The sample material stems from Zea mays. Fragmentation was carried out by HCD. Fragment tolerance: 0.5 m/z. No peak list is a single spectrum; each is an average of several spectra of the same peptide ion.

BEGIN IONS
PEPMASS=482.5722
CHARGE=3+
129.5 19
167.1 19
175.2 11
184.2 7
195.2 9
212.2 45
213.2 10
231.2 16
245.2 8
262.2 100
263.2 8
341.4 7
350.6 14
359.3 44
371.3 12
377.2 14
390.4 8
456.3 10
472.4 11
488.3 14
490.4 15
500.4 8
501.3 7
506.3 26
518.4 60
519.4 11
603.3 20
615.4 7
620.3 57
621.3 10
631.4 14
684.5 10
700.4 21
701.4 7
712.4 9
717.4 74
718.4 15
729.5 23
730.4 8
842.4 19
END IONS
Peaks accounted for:
y1 175.2
y2 262.2
y3 377.2
y4 506.3
y5 620.3
y6 717.4
y6++ 359.3
b3 371.3
b4 518.4
b5 615.4
b6 729.5
y2-NH3 245.2
y4-H2O 488.3
y6-NH3 700.4
b4-H2O 500.4
b6-NH3 712.4
a4 490.4
b4 13C 519.4
y5 13C 621.3
y6-NH3 13C 701.4
y6 13C 718.4
b6 13C 730.4
Proposed sequence: KIEFPNPNEDSR
Certainty: confident
Next best: none
Formula: C62H96N18O22 | Theoretical neutral mass: 1444.6947 Da | Matched intensity: 69% | Order not fixed by the main ion series: K1-E3